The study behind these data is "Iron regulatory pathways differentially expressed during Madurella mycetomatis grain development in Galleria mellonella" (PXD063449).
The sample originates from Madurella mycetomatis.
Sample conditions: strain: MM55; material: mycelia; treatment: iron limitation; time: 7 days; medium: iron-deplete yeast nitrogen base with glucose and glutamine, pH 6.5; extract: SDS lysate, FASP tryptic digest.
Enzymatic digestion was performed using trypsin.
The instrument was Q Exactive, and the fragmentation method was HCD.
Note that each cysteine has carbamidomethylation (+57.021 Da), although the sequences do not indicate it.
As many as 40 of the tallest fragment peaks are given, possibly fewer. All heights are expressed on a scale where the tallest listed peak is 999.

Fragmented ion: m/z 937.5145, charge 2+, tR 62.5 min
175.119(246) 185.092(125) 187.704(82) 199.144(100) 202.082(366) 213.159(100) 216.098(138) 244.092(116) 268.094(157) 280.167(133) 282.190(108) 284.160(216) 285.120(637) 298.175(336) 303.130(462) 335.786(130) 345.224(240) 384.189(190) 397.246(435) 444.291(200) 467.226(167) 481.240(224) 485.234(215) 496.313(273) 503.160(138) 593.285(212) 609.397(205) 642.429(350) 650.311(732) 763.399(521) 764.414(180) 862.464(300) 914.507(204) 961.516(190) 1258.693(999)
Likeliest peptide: SNTVTLPSIVVIGSQSSGK
How sure: 90%
Alternative assignments: nothing close
Modifications: none
Molecular formula: C80H140N22O29
Calculated mass: 1873.0157 Da
Share of listed intensity explained: 71%
Cleavages seen: 8 of 18
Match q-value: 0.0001
Species: Madurella mycetomatis
Neutral mass: 1873.014 Da
Order not shown by the fragments: S1-N2, V4-L6, P7-I9, S14-K19
Fragment assignments: 185.092 = internal PS | 199.144 = internal VV | 202.082 = b(2)+ | 213.159 = internal IV | 216.098 = internal NT | 280.167 = internal LPS-H2O | 285.120 = b(3)-H2O+ | 298.175 = internal LPS | 303.130 = b(3)+ | 384.189 = b(4)-H2O+ | 397.246 = internal PSIV | 485.234 = b(5)-H2O+ | 496.313 = internal PSIVV | 593.285 = y(6)+ | 609.397 = internal PSIVVI | 650.311 = y(7)+ | 763.399 = y(8)+ | 862.464 = y(9)+ | 961.516 = y(10)+ | 1258.693 = y(13)+